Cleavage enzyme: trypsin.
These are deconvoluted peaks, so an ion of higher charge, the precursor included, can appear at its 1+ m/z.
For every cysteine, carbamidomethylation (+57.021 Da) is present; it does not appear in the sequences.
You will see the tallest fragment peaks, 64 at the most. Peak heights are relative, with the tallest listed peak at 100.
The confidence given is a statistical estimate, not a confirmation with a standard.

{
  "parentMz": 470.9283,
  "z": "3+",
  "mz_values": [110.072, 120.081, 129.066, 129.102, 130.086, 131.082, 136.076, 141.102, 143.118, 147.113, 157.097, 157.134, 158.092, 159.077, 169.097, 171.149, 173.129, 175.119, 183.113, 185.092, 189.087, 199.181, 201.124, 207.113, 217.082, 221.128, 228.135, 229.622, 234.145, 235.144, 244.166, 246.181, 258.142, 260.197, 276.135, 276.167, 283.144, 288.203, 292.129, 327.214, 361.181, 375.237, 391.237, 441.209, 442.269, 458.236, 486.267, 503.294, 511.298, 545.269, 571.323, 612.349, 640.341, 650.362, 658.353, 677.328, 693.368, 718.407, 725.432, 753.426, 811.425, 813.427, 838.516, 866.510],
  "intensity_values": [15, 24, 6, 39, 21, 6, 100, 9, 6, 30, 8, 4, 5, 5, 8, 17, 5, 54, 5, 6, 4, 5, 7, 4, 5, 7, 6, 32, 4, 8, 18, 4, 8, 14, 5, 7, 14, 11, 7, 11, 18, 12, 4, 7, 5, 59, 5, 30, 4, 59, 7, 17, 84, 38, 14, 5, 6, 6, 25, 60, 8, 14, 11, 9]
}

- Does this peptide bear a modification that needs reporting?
  No modification to report.

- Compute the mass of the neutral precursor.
  It is 1409.763 Da, since (m/z − 1.00728) × 3 gives that value.

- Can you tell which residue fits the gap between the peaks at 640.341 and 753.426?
  The step is 113.085; leucine or isoleucine (L/I) has residue mass 113.084 and matches it.

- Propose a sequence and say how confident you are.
  AVRPSELLSPADR (99%)

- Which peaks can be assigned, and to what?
  143.118: a2
158.092: y1-NH3
175.119: y1
229.622: y4++
327.214: b3
361.181: y3
441.209: y4-NH3
458.236: y4
511.298: b5
545.269: y5
612.349: a6
640.341: b6
658.353: y6
725.432: a7
753.426: b7
838.516: a8
866.510: b8

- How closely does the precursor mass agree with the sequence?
  theoretical_mz=470.9282; error=+0.3 ppm.

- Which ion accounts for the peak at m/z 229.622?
  The peak at m/z 229.622 is y4++: the last 4 residues (PADR), charge 2+.